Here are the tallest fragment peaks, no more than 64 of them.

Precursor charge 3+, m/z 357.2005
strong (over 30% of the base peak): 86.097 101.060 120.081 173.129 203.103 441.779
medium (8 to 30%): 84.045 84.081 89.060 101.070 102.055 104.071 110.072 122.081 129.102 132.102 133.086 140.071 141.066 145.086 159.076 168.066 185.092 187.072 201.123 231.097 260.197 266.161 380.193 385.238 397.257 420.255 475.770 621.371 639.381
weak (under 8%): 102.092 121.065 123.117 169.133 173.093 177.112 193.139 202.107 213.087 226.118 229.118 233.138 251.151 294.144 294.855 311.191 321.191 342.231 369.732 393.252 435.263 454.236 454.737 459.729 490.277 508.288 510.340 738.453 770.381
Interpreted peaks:
y1	132.102
y2	260.197
y3	397.257
y4	510.340
y5	639.381
y6	738.453
y6^2	369.732
y7^2	420.255
b2	231.097
y5-H2O	621.371
y5-H2O^2	311.191
y8-H2O^2	475.770
b2-H2O	213.087
a2	203.103
int. ELH	380.193
int. ELHK	508.288
imm(E-H2O)	84.045
imm(K-NH3)	84.081
imm(L/I)	86.097
imm(E)	102.055
imm(H)	110.072
Possible identities:
- TETVELHKL, probability 99%
Calculated mass: 1068.5815 Da; Explained intensity: 40%; Taxon: Homo sapiens; Neutral mass: 1068.580 Da; Residues the ladder does not order: T1-E2

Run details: Biological source: Homo sapiens. Conditions of this sample: strain: HMy2.C1R transfected with HLA-B*40:02; material: B lymphoblastoid cells; extract: HLA class I-bound peptides (W6/32 immunoaffinity, acid elution). The spectra come from peptides that were not subjected to protease digestion. MS/MS on Q Exactive, fragmentation by HCD.